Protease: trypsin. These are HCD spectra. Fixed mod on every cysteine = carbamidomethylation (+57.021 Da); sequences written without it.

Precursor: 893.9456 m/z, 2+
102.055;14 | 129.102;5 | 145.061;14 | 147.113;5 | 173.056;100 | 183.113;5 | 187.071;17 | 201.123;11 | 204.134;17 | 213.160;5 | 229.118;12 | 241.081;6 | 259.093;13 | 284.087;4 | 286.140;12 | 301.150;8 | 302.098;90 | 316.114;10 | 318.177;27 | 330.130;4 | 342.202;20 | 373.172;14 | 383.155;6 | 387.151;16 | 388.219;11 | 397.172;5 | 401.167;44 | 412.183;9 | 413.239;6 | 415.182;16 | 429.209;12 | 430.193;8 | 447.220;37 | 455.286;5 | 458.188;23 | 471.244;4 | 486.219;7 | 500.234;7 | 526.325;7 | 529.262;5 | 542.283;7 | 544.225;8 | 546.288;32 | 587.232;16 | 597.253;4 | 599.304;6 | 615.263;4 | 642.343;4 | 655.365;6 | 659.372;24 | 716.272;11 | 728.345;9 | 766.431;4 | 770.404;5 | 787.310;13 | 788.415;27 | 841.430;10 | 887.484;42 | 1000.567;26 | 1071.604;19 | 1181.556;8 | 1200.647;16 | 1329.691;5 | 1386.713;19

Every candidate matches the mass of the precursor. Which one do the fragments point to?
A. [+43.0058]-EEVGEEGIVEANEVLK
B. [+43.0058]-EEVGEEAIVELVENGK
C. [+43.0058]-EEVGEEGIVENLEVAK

B: [+43.0058]-EEVGEEAIVELVENGK. Number of matched b and y ions: 11 for A, 20 for B and 11 for C.

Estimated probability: 99%
Annotation:
147.113,y1
204.134,y2
318.177,y3
447.220,y4
546.288,y5
659.372,y6
788.415,y7
887.484,y8
1000.567,y9
1071.604,y10
1200.647,y11
1329.691,y12
1386.713,y13
173.056,b1
302.098,b2
401.167,b3
458.188,b4
587.232,b5
716.272,b6
787.310,b7
129.102,y1-H2O
301.150,y3-NH3
429.209,y4-H2O
430.193,y4-NH3
529.262,y5-NH3
642.343,y6-NH3
770.404,y7-H2O
284.087,b2-H2O
383.155,b3-H2O
145.061,a1
373.172,a3
187.071,int GE
201.123,int EV-CO
213.160,int IV
229.118,int EV
241.081,int EE-H2O
259.093,int EE
286.140,int EVG
316.114,int GEE
330.130,int EEA
342.202,int IVE
387.151,int GEEA
413.239,int EAIV
415.182,int EVGE
455.286,int IVEL
471.244,int ELVE
102.055,E immonium